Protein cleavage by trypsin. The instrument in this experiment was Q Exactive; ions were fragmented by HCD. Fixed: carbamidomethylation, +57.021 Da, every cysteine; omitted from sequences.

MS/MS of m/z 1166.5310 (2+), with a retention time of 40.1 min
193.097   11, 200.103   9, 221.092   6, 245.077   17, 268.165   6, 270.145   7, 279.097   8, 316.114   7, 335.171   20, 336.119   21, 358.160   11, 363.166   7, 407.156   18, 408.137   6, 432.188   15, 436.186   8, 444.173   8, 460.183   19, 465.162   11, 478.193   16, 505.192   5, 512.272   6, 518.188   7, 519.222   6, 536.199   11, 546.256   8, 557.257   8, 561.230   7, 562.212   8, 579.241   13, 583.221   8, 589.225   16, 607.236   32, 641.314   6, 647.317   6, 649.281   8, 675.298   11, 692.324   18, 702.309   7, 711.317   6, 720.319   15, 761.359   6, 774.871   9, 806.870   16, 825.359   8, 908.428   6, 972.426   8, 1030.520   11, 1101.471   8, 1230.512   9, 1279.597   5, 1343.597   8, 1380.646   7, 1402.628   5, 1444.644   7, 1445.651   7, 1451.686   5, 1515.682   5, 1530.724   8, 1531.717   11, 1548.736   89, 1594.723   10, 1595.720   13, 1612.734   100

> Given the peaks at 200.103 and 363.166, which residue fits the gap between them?
The gap equals 163.063 and corresponds to tyrosine (Y), which has a residue mass of 163.063.

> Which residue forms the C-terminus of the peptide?
K (lysine).

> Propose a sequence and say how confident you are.
1. AAGYN[Deamidated]EIPATLEKFNEM[Oxidation]CEK (very high)

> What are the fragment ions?
200.103 is b3, 270.145 is internal PAT, 335.171 is a4, 336.119 is internal GYN[Deamidated], 358.160 is internal N[Deamidated]EI, 363.166 is b4, 407.156 is internal AGYN[Deamidated], 408.137 is internal YN[Deamidated]E, 436.186 is y3, 460.183 is b5-18, 465.162 is internal GYN[Deamidated]E, 478.193 is b5, 512.272 is internal PATLE, 519.222 is y4-64, 579.241 is a6, 583.221 is y4, 589.225 is b6-18, 607.236 is b6, 692.324 is a7, 702.309 is b7-18, 720.319 is b7, 774.871 is y13-64^2, 806.870 is y13^2, 972.426 is b10-17, 1101.471 is y8, 1230.512 is y9, 1279.597 is y10-64, 1343.597 is y10, 1380.646 is y11-64, 1444.644 is y11, 1445.651 is y11 iso1, 1451.686 is y12-64, 1515.682 is y12, 1548.736 is y13-64, 1594.723 is y13-18, 1595.720 is y13-17, 1612.734 is y13